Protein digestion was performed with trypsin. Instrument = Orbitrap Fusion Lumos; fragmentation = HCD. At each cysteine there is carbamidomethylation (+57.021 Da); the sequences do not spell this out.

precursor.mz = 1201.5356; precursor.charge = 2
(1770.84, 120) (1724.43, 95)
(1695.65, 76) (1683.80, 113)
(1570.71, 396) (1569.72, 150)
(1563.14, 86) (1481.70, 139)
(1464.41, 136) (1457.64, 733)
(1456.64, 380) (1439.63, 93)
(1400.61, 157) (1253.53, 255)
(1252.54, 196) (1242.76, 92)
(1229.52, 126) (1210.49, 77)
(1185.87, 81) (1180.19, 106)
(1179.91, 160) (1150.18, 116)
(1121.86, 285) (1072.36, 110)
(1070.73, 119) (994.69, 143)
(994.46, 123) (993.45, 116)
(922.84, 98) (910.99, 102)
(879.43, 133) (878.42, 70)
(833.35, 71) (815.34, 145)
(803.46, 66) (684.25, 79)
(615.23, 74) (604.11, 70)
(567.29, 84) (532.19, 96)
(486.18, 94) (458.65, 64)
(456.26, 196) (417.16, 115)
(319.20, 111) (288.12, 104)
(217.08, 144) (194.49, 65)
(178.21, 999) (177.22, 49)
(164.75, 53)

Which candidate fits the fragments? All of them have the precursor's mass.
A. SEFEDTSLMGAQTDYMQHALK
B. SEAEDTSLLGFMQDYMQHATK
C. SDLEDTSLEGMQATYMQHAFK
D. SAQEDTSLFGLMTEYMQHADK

Option B. The number of matched b and y ions is 1 for A, 12 for B, 0 for C and 4 for D.

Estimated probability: 0.99
Peak labels: 217.08 is b2 | 288.12 is b3 | 319.20 is y3 | 417.16 is b4 | 456.26 is y4 | 532.19 is b5 | 567.29 is y5-NH3 | 615.23 is b6-H2O | 815.34 is b8-H2O | 833.35 is b8 | 878.42 is y7 | 993.45 is y8 | 994.46 is y8 iso1 | 1252.54 is y10 | 1253.53 is y10 iso1 | 1439.63 is y12-NH3 | 1456.64 is y12 | 1569.72 is y13